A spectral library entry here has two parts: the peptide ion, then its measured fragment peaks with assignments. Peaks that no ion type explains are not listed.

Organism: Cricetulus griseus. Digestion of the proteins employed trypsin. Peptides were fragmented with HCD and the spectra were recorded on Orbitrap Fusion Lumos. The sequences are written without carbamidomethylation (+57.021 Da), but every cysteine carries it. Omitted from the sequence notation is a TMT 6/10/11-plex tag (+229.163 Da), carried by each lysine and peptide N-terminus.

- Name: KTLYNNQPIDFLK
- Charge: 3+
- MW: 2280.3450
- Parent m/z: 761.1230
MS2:
- 120.081: 11% (imm. F)
- 136.076: 12% (imm. Y)
- 226.119: 7% (QP internal)
- 230.171: 100% (cleaved tag)
- 326.172: 9% (PID internal)
- 340.163: 7% (NQP internal)
- 344.743: 7% (b2++)
- 376.277: 64% (y1)
- 401.284: 13% (b3++)
- 482.816: 11% (b4++)
- 489.361: 33% (y2)
- 539.838: 15% (b5++)
- 587.429: 9% (b1)
- 593.835: 9% (y8-NH3++)
- 596.859: 31% (b6++)
- 636.429: 28% (y3)
- 652.376: 8% (b7-NH3++)
- 660.889: 18% (b7++)
- 688.477: 6% (b2)
- 751.456: 26% (y4)
- 801.561: 7% (b3)
- 864.540: 12% (y5)
- 961.593: 32% (y6)
- 964.625: 6% (b4)
- 1078.667: 8% (b5)
- 1192.709: 11% (b6)
END
Posterior probability: 99%